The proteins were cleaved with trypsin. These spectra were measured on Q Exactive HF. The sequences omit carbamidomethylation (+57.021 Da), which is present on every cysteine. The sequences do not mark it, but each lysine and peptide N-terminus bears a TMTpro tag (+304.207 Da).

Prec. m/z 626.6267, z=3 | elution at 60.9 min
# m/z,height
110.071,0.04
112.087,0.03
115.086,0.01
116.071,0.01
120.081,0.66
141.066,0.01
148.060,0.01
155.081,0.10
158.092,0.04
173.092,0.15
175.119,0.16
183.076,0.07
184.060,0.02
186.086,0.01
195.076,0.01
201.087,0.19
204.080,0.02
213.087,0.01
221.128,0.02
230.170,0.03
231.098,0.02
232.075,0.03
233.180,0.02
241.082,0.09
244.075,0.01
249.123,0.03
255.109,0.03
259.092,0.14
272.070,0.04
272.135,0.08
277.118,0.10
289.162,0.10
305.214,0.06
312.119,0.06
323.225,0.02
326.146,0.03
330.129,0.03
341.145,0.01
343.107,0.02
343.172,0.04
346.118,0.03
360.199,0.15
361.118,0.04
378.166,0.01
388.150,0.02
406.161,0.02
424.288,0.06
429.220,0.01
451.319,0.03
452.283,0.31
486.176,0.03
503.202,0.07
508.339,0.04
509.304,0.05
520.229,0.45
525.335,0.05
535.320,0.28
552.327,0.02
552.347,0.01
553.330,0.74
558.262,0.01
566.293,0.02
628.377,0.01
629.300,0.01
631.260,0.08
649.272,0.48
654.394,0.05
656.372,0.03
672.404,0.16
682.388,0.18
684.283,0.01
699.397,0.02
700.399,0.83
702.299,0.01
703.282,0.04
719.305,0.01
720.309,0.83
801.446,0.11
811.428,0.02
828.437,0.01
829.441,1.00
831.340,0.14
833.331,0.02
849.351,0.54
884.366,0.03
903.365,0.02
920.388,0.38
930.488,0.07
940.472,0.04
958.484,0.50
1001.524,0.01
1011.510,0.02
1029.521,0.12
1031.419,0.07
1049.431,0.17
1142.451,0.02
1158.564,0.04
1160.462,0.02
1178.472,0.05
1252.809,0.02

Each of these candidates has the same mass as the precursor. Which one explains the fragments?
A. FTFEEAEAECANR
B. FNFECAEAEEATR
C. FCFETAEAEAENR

Answer: A
Matched b and y ions stand at 17 for A, 2 for B and 3 for C.

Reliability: almost certain
Peak identities:
- y1, 175.12
- y2, 289.16
- y3, 360.20
- y4, 520.23
- y5, 649.27
- y6, 720.31
- y7, 849.35
- y8, 920.39
- y9, 1049.43
- y10, 1178.47
- b1, 452.28
- b2, 553.33
- b3, 700.40
- b4, 829.44
- b5, 958.48
- b6, 1029.52
- b7, 1158.56
- y1-17, 158.09
- y2-17, 272.14
- y3-17, 343.17
- y4-17, 503.20
- y5-18, 631.26
- y6-18, 702.30
- y6-17, 703.28
- y7-18, 831.34
- y8-17, 903.37
- y9-18, 1031.42
- y10-18, 1160.46
- b2-18, 535.32
- b3-18, 682.39
- b4-18, 811.43
- b5-18, 940.47
- b6-18, 1011.51
- a1, 424.29
- a2, 525.34
- a3, 672.40
- a4, 801.45
- a5, 930.49
- a6, 1001.52
- internal-EA-28, 173.09
- internal-EA-18, 183.08
- internal-AN, 186.09
- internal-EA, 201.09
- internal-CA-28, 204.08
- internal-TF-28, 221.13
- internal-EE-28, 231.10
- internal-CA, 232.08
- internal-EE-18, 241.08
- internal-TF, 249.12
- internal-EE, 259.09
- internal-FE, 277.12
- internal-EEA-18, 312.12
- internal-EEA, 330.13
- internal-AEC-18, 343.11
- internal-CAN, 346.12
- internal-AEC, 361.12
- internal-TFE, 378.17
- internal-FEE-18, 388.15
- internal-FEE, 406.16
- R-17 immonium, 112.09
- F immonium, 120.08
- cleaved tag, 305.21